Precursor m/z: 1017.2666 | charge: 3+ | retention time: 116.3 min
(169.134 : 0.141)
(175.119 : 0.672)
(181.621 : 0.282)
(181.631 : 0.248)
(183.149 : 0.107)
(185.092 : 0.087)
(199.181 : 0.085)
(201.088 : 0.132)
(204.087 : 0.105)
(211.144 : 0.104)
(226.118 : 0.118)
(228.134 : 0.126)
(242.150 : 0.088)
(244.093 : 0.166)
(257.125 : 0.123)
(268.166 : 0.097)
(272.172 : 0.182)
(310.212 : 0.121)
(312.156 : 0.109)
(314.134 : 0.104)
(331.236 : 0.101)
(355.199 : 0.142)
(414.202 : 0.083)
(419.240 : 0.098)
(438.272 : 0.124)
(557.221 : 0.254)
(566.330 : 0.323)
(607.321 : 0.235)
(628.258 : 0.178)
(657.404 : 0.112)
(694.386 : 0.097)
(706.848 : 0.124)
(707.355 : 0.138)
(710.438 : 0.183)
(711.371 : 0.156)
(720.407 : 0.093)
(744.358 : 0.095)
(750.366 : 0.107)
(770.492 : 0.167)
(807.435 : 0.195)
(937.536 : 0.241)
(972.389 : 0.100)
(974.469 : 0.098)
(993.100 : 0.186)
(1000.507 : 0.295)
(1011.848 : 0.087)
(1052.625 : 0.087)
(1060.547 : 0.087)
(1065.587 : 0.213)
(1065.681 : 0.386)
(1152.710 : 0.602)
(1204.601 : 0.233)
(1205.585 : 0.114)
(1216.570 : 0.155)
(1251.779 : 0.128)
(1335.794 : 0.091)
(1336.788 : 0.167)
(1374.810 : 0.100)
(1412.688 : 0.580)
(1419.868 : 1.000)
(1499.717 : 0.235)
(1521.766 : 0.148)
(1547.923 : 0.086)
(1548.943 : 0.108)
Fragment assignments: 175.119 is y1 +R, 657.404 is y6, 770.492 is y7 +L, 1065.681 is y10 +PVV, 1152.710 is y11 +S, 1251.779 is y12 +V, 1419.868 is y14 +PA, 710.438 is y14^2+, 1547.923 is y15 +Q, 993.100 is y19^2+, 226.118 is b3 +AGP, 711.371 is b8, 937.536 is b10 +LL, 1065.587 is b11 +Q, 1374.810 is b14 +PLV, 242.150 is int(GAI), 257.125 is int(QGA), 268.166 is int(PAV), 310.212 is int(PLV), 355.199 is int(PAVS), 438.272 is int(QPLV), 566.330 is int(PLVQQ)
Candidate: AGPPSTTVLLQPLVQQPAVSPVVLIQGAIR
Reliability: high
Not ruled out: n/a
Explained intensity: 46%; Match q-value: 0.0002; Neutral mass: 3048.778 Da; Residues whose order the peaks leave open: A1-P3, P4-V8, P12-V14, P17-A18, P21-V23, I25-I29

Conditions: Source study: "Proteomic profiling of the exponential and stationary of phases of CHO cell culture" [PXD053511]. Sample species: Cricetulus griseus. Recorded for this sample: strain: CHO-K1GS (non-antibody producing); material: cell pellet; medium: CD FortiCHO with 4 mM L-glutamine; treatment: cycloheximide before harvest; dose: 100 µg/ml for 5 min; time: 96 h (exponential phase). Protein digestion was performed with trypsin. Fragmentation was carried out by HCD, with Orbitrap Eclipse as the instrument.